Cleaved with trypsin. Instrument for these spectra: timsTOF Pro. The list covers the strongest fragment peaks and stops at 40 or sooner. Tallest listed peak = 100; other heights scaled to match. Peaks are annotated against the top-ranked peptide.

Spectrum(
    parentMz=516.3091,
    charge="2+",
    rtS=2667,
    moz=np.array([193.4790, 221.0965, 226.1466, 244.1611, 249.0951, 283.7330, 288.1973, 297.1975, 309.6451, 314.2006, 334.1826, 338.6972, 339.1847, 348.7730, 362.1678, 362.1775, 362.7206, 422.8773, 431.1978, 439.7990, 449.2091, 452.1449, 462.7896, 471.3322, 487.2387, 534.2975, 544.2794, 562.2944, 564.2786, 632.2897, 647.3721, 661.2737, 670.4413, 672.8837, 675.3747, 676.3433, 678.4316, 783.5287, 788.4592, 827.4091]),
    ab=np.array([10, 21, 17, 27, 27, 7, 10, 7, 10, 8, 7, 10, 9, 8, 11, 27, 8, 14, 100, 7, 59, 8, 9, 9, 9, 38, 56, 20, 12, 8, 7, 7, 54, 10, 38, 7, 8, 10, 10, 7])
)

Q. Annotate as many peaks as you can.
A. 244.16 is y2 | 670.44 is y6 | 783.53 is y7 | 249.10 is b2 | 362.18 is b3 | 449.21 is b4 | 562.29 is b5 | 675.37 is b6 | 788.46 is b7 | 431.20 is b4-18 | 544.28 is b5-18 | 334.18 is a3 | 534.30 is a5

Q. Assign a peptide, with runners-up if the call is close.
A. [Gln->pyro-Glu]-QHISILLPK - 99%

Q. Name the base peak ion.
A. At m/z 431.1978 the ion is b4-18, which denotes the first 4 residues (QHIS), charge 1+ after loss of water.